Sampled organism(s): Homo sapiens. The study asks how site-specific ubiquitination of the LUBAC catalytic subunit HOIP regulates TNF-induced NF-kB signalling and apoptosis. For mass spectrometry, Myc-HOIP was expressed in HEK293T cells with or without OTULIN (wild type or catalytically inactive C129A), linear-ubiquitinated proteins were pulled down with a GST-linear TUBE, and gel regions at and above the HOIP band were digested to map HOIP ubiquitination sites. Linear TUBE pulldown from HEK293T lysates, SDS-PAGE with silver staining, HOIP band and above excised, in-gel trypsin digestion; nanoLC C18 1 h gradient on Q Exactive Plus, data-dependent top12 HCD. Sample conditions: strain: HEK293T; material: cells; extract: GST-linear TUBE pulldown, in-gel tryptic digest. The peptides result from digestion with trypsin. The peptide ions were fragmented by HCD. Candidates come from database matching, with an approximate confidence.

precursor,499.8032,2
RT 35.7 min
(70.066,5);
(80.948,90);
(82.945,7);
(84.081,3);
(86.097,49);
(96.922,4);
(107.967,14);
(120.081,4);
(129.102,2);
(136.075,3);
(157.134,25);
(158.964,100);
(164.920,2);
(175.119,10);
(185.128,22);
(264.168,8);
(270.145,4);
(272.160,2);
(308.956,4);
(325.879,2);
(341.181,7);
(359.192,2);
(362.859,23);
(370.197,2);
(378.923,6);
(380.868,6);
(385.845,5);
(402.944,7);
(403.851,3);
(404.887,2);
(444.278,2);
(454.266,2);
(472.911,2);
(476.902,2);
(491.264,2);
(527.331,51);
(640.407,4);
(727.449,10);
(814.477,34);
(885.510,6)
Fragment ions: y5 at 527.331 | immonium L/I at 86.097 | y8 at 814.477 | a2 at 157.134 | b2 at 185.128 | y1 at 175.119 | y7 at 727.449 | y5²⁺ at 264.168 | b4-H2O at 341.181 | y9 at 885.510 | immonium P at 70.066 | y6 at 640.407 | b3 at 272.160 | b5-H2O at 454.266 | b4 at 359.192
Interpretation: LASSLPLAAR [confident]
PTMs: none; Molecular formula: C44H79N13O13; Monoisotopic mass: 997.5920 Da; Mass error: -0.2 ppm; Share of listed intensity explained: 44%; Protein match: E3 ubiquitin-protein ligase RNF31 (RNF31, Q96EP0); Cleavage: one end was not made by the enzyme